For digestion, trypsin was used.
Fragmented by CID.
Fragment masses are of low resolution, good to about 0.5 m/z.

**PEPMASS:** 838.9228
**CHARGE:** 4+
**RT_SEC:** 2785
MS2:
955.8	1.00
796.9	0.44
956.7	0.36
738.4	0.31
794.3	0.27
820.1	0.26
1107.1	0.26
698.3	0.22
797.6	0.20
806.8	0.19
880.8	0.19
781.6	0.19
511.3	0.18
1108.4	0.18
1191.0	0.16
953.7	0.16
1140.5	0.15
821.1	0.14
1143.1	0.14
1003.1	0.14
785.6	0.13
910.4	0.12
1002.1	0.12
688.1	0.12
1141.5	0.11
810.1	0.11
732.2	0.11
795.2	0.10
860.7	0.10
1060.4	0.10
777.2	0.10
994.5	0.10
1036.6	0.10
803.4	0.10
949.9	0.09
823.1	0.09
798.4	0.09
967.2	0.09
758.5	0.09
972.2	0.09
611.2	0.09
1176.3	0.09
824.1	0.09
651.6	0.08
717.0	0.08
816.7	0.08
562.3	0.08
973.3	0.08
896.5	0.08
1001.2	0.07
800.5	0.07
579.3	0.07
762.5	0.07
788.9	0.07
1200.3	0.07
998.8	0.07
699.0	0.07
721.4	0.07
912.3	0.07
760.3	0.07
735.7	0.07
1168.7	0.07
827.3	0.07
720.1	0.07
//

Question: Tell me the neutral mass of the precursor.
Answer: Using (m/z − 1.00728) × 4, the mass is 3351.662 Da.

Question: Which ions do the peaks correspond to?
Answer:
611.2	y5
698.3	y6
738.4	y19^3
796.9	y14^2
816.7	b14^2
880.8	b15^2 or y23^3
910.4	y8
955.8	y25^3
972.2	b8
994.5	y17^2 or b26^3
1107.1	y19^2
1140.5	b10
1141.5	b10 isotope
1191.0	y21^2

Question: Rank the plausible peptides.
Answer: TEEKPEEEPAPEEHKPQSLQELVSHTVVR
Match confidence: 99%
Could also be: -